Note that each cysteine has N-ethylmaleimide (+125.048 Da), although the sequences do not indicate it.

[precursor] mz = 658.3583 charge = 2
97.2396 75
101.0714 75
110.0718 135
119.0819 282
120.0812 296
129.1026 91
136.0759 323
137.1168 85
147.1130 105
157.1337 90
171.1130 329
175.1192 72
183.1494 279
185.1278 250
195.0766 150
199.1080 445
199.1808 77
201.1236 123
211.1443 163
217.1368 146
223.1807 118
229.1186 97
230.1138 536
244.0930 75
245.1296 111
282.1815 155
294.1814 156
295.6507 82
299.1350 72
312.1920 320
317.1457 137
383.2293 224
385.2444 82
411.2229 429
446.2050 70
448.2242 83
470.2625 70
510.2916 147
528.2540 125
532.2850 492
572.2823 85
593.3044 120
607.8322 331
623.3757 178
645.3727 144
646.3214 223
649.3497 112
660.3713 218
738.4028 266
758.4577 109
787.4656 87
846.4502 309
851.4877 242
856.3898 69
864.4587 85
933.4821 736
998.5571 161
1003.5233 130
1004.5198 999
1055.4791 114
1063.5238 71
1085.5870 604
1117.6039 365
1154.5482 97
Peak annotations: 185.1278 = y1 +R(+10) | 385.2444 = y3 +SL | 660.3713 = y5 +QF | 846.4502 = y6 +W | 933.4821 = y7 +S | 1004.5198 = y8 +A | 1117.6039 = y9 +I | 607.8322 = y10^2 +P | 199.1080 = b2 +TP | 312.1920 = b3 +I | 383.2293 = b4 +A | 470.2625 = b5 +S | 294.1814 = b3-18 | 171.1130 = a2 | 649.3497 = parent-18^2 | 183.1494 = int. PI-28 | 201.1236 = int. SL | 211.1443 = int. PI | 282.1815 = int. PIA | 101.0714 = imm(Q) | 120.0812 = imm(F)
First choice: TPIASWQFSLR(+10) (confidence 99%)
Modified residues: a heavy SILAC label on R11 | Molecular formula: C55[13C]6H92N12[15N]4O16 | Error: +4.6 ppm | Share of listed intensity explained: 46% | Bonds covered: 8 of 10 | Residues whose order the peaks leave open: Q7-F8, S9-L10

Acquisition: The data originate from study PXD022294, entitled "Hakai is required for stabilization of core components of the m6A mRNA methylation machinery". The sample was prepared from Drosophila melanogaster. Sample conditions: strain: S2R+; material: cells; silac mix: Hakai knockdown (heavy) vs lacZ control knockdown (light), forward. The digesting enzyme was trypsin. For these measurements the instrument was Q Exactive Plus and fragmentation was done by HCD.